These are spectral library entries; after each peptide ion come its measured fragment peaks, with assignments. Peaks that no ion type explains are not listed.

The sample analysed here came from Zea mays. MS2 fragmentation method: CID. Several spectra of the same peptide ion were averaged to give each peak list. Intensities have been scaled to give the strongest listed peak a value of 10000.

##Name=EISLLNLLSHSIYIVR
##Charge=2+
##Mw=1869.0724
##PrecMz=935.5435
peak,mass,abundance,Ion
1,243.130,2037,b(2)
2,330.164,5771,b(3)
3,387.266,2753,y(3)
4,443.241,2348,b(4)
5,652.353,2178,b(6)-H2O
6,663.410,2612,y(5)
7,714.407,2285,y(12)^2+
8,750.449,8522,y(6)
9,766.429,4960,b(7)-NH3
10,783.448,3218,b(7)
11,887.497,6716,y(7)
12,926.519,4369,prec-H2O^2+
13,927.019,10000,prec-NH3^2+
14,974.530,6315,y(8)
15,975.547,3002,y(8) 13C
16,1087.609,3889,y(9)
17,1088.615,5100,y(9) 13C
18,1102.620,1913,b(10)-H2O
Reliability: secure

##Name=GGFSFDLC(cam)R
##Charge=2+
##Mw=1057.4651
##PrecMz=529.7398
peak,mass,abundance,Ion
1,262.113,970,b(3)
2,349.146,2903,b(4)
3,448.224,1183,y(3)
4,563.250,4197,y(4)
5,710.321,3928,y(5)
6,797.350,10000,y(6)
Reliability: secure

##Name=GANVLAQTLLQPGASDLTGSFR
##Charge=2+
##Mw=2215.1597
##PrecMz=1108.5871
peak,mass,abundance,Ion
1,342.171,1838,b(4)
2,455.254,2696,b(5)
3,526.292,3289,b(6)
4,567.279,1485,y(5)
5,654.347,3159,b(7)
6,737.383,1840,b(8)-H2O
7,738.375,2648,b(8)-NH3
8,755.393,6150,b(8)
9,795.389,1505,y(7)
10,850.465,4806,b(9)-H2O
11,868.477,7531,b(9)
12,882.423,2982,y(8)
13,963.547,1497,b(10)-H2O
14,964.535,3115,b(10)-NH3
15,981.561,10000,b(10)
16,1010.474,1373,y(10)
17,1092.599,2372,b(11)-NH3
18,1099.563,3242,prec-H2O^2+
19,1235.587,5355,y(12)
20,1348.672,2628,y(13)
21,1349.671,2810,y(13) 13C
Reliability: secure